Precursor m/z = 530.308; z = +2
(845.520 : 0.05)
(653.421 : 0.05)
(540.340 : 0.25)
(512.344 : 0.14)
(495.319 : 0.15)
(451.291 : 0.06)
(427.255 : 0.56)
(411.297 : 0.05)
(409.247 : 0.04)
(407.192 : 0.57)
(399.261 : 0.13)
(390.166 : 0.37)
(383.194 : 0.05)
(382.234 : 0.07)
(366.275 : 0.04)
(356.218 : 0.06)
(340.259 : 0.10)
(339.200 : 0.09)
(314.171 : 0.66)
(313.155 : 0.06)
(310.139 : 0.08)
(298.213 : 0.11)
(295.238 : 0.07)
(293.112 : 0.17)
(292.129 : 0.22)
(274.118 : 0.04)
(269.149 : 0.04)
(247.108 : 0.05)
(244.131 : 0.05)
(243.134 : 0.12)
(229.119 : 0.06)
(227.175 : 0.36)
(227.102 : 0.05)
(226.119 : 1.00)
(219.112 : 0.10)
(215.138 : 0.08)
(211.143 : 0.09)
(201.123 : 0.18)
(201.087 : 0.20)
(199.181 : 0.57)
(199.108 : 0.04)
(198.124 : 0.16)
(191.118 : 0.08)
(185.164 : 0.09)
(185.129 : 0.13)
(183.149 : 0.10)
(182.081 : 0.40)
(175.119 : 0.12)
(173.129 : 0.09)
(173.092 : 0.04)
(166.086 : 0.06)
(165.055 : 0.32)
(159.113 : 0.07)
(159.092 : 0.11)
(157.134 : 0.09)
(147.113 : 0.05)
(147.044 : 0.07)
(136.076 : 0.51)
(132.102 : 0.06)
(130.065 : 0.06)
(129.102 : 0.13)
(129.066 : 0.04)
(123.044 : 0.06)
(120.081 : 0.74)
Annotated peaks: int LAE at 314.17 | y3 at 407.19 | a2 at 199.18 | b4 at 427.26 | imm(Y) at 136.08 | y1 at 182.08 | y3-NH3 at 390.17 | b2 at 227.18 | b5 at 540.34 | y2-H2O at 292.13 | y2-NH3 at 293.11 | a5 at 512.34 | a4 at 399.26 | b3 at 298.21 | int LPQ at 339.20 | y2 at 310.14 | int ELL at 356.22 | b6 at 653.42 | b4-H2O at 409.25
Peptide call: ILAELLPQY 0.99
Modified residues: none
Explained intensity: 49%
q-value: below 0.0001
Neutral mass: 1058.601 Da
Residues whose order the peaks leave open: none

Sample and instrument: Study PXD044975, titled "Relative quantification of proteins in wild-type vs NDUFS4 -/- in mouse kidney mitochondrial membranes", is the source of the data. This one is from Mus musculus. Protein digestion was performed with trypsin. MS/MS on Q Exactive HF, fragmentation by HCD.